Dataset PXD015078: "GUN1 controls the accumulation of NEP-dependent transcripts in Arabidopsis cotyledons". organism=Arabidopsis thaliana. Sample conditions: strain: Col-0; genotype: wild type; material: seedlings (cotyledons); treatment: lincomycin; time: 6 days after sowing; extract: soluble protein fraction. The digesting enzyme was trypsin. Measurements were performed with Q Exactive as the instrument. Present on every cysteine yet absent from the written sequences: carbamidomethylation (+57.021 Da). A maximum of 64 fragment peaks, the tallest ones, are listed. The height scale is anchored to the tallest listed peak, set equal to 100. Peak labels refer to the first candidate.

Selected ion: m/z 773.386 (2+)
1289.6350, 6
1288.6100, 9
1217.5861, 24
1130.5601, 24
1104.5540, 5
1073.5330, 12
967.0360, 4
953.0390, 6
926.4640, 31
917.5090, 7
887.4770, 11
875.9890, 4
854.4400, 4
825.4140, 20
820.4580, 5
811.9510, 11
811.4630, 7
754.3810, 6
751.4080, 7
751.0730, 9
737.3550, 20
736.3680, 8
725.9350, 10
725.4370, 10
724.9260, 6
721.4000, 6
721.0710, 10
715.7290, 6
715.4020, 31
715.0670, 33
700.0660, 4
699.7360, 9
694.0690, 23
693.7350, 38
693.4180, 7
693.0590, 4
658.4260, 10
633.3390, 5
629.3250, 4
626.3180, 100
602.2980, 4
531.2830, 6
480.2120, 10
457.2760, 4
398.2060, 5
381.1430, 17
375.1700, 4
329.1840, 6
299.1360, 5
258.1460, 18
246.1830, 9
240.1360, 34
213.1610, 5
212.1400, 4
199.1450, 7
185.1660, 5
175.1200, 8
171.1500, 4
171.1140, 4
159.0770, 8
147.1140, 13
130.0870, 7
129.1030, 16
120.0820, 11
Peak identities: 147.11 y1, 246.18 y2, 626.32 y6, 754.38 y7, 825.41 y8, 926.46 y9, 1073.53 y10, 1130.56 y11, 1217.59 y12, 159.08 b2, 258.15 b3, 329.18 b4, 129.10 y1-H2O, 130.09 y1-NH3, 736.37 y7-H2O, 737.36 y7-NH3, 240.14 b3-H2O, 398.21 b5-H2O, 602.30 b7-H2O, 171.11 int(VA), 381.14 int(PN[Ammonia-loss]GE), 480.21 int(PN[Ammonia-loss]GEV), 120.08 Imm-F
ID: GTVASGFTAQPN[Ammonia-loss]GEVK (moderate, 70%)